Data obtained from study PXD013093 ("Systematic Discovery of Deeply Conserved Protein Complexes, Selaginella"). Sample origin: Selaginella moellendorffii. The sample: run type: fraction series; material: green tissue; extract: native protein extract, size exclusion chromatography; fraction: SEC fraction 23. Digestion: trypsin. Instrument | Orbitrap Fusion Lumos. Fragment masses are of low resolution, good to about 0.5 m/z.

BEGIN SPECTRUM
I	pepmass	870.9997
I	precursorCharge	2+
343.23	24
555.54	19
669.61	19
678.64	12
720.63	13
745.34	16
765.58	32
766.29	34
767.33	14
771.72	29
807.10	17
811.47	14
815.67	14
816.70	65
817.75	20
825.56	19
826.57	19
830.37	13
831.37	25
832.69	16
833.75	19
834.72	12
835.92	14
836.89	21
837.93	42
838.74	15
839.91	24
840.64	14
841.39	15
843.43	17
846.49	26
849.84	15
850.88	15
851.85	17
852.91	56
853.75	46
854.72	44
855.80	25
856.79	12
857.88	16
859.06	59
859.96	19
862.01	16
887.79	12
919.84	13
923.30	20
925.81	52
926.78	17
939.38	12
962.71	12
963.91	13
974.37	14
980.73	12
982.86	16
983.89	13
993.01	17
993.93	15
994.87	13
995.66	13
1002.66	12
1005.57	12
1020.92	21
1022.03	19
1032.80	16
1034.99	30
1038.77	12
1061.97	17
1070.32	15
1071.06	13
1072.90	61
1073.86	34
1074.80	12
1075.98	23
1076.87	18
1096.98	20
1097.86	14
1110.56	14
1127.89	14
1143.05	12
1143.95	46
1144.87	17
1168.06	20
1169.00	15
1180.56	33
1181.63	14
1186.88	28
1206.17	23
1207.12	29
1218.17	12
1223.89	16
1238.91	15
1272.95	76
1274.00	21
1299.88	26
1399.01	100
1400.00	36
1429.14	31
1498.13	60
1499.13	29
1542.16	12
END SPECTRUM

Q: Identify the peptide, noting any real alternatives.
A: AQLGVEAFADALLVVPK (0.99)

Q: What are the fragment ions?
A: 555.54 -> y5; 669.61 -> b7; 771.72 -> y15(2+); 816.70 -> b8; 817.75 -> b8+i; 835.92 -> y16(2+); 887.79 -> b9; 925.81 -> y9; 926.78 -> y9+i; 1002.66 -> b10; 1072.90 -> y10; 1143.95 -> y11; 1144.87 -> y11+i; 1186.88 -> b12; 1272.95 -> y12; 1274.00 -> y12+i; 1299.88 -> b13; 1399.01 -> b14; 1400.00 -> b14+i; 1429.14 -> y14; 1498.13 -> b15; 1499.13 -> b15+i; 1542.16 -> y15